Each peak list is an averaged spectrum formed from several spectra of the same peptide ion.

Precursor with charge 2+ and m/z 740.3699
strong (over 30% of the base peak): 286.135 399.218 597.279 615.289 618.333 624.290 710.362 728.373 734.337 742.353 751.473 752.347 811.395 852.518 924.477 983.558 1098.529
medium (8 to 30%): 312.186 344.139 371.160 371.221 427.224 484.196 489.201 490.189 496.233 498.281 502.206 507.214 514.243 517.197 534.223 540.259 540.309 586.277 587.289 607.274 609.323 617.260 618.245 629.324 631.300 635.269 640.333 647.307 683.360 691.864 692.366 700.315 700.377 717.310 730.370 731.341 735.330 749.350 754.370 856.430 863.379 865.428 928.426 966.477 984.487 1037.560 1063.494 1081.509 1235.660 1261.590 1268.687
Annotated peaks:
496.233	y4+
624.290	y5+
752.347	y6+
865.428	y7+
966.477	y8+
1081.509	y9+
286.135	b3+
399.218	b4+
514.243	b5+
615.289	b6+
728.373	b7+
856.430	b8+
984.487	b9+
1098.529	b10+
1261.590	b11+
734.337	y6-H2O+
1063.494	y9-H2O+
597.279	b6-H2O+
710.362	b7-H2O+
371.221	a4+
587.289	a6+
700.377	a7+
344.139	int(DID)
371.160	int(QQN)
507.214	int(QNYT)
534.223	int(QQNY)
735.330	y6-H2O+ isotope
Candidates:
- GLDIDTIQQNYTV, probability 0.99
Mods: none
Molecular formula: C64H102N16O24
Calculated mass: 1478.7253 Da
Matched intensity: 42%
Residues whose order the peaks leave open: G1-D3, T12-V13

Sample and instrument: The sample was prepared from Zea mays. These are CID spectra.